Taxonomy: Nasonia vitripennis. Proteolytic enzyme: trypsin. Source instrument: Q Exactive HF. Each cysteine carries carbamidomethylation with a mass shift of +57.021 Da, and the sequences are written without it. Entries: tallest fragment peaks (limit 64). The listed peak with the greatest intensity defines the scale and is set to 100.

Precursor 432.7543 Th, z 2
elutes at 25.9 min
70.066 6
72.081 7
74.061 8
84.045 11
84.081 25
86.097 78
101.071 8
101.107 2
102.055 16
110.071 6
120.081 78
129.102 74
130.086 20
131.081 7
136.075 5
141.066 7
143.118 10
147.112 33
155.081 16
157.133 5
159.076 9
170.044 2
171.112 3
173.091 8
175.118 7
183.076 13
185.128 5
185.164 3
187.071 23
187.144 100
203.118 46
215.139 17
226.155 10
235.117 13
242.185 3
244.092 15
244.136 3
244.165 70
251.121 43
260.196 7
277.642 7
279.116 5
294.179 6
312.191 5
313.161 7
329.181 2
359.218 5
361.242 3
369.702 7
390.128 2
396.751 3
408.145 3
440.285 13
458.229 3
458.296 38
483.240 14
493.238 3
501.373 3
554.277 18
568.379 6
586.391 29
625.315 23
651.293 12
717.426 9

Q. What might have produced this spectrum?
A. FMKPTLK
Estimated probability: 99%

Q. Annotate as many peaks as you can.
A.
70.066: imm P
74.061: imm T
84.081: imm K-NH3
86.097: imm L/I
101.107: imm K
120.081: imm F
129.102: y1-H2O
130.086: y1-NH3
147.112: y1
242.185: y2-H2O
251.121: a2
260.196: y2
279.116: b2
294.179: int. PTL-H2O
312.191: int. PTL
359.218: y6 2+
361.242: y3
440.285: y4-H2O
458.296: y4
568.379: y5-H2O
586.391: y5
717.426: y6

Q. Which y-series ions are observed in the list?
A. y1, y2, y3, y4, y5 and y6.